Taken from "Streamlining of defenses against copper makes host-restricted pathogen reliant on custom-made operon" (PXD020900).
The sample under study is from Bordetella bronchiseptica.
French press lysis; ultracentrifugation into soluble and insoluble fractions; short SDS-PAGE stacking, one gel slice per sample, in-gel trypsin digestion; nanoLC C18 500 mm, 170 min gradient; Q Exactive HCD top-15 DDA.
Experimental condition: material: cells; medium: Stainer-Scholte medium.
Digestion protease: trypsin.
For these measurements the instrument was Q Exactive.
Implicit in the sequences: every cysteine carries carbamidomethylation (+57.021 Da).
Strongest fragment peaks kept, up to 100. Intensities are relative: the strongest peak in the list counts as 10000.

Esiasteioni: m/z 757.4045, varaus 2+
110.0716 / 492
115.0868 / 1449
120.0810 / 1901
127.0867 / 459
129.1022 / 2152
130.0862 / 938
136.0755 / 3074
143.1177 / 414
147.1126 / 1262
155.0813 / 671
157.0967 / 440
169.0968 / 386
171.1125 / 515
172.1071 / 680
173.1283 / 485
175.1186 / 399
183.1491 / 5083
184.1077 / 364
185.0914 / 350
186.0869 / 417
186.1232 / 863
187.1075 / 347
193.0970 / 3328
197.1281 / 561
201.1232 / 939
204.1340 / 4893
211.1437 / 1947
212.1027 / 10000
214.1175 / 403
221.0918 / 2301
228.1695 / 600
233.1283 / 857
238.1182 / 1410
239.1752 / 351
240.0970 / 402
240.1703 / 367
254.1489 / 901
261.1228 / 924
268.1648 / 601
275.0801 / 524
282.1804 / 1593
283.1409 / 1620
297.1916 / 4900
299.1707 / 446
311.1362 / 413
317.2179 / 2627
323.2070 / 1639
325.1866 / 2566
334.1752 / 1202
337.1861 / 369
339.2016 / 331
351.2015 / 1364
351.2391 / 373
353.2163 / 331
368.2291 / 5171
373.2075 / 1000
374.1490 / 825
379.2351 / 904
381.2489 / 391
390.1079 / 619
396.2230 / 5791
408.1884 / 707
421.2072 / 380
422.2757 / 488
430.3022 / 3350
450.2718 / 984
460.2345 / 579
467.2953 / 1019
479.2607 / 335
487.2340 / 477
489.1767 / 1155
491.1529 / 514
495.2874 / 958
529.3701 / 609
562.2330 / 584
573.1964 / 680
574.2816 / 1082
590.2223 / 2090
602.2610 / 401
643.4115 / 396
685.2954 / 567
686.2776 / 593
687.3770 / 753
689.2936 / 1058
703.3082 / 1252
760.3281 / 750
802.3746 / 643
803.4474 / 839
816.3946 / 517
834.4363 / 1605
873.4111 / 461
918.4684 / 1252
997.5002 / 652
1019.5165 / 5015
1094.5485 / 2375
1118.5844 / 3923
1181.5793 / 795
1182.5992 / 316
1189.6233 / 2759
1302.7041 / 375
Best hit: GGPLAVTDCNVLLGK
P(correct): 99%
Modifications: only the fixed ones
Error: -1.7 ppm
Intensity explained: 52%
Backbone bonds with an ion: 12 of 14
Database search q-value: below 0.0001
Organism: Bordetella bronchiseptica
Measured neutral mass: 1512.794 Da
Order not fixed by the main ion series: G1-P3
Annotated peaks: 147.1126 = y1; 204.1340 = y2; 317.2179 = y3; 430.3022 = y4; 529.3701 = y5; 643.4115 = y6; 803.4474 = y7; 918.4684 = y8; 1019.5165 = y9; 1118.5844 = y10; 1189.6233 = y11; 1302.7041 = y12; 212.1027 = b3; 325.1866 = b4; 396.2230 = b5; 495.2874 = b6; 129.1022 = y1-H2O; 130.0862 = y1-NH3; 186.1232 = y2-H2O; 187.1075 = y2-NH3; 184.1077 = a3; 297.1916 = a4; 368.2291 = a5; 467.2953 = a6; 268.1648 = internal-GPL; 282.1804 = internal-PLA; 339.2016 = internal-GPLA; 374.1490 = internal-CNV; 381.2489 = internal-PLAV; 390.1079 = internal-DCN; 487.2340 = internal-CNVL; 489.1767 = internal-DCNV; 491.1529 = internal-TDCN
Likely also present: GYLSPYFINSPEK [z=2] - 221.0918 = b2; 334.1752 = b3; 373.2075 = y3; 421.2072 = b4; 574.2816 = y5; 834.4363 = y7; 997.5002 = y8; 1094.5485 = y9; 1181.5793 = y10